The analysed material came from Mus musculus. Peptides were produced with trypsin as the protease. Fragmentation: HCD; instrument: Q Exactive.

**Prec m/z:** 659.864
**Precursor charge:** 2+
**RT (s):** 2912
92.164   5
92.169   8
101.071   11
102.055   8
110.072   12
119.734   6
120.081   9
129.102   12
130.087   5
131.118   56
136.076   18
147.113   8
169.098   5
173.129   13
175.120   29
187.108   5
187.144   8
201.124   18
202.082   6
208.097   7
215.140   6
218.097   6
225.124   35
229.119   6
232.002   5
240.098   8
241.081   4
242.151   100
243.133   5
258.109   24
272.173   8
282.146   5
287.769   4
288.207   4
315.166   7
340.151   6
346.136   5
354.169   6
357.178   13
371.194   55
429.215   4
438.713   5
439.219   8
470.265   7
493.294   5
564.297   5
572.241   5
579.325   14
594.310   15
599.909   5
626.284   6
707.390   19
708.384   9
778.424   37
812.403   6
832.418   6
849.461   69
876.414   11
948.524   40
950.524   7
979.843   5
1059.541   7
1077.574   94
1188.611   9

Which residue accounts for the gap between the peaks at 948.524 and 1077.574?
A gap of 129.050 fits glutamate (E), residue mass 129.043.

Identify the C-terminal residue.
R, that is, arginine.

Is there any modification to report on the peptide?
No modifications to list.

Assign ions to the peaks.
- 101.071: Imm-Q
- 102.055: Imm-E
- 120.081: Imm-F
- 175.120: y1
- 201.124: int. EV-CO
- 225.124: b2-NH3
- 229.119: int. EV
- 240.098: int. QE-H2O
- 242.151: b2
- 258.109: int. QE
- 288.207: y2
- 354.169: b3-NH3
- 357.178: int. QEV
- 371.194: b3
- 470.265: b4
- 579.325: y5
- 594.310: y11-H2O 2+
- 707.390: y6
- 778.424: y7
- 849.461: y8
- 948.524: y9
- 1077.574: y10
- 1188.611: y11-NH3

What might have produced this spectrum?
IQEVAAQSGFIR
ID confidence: very high, 99%

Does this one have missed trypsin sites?
None were missed.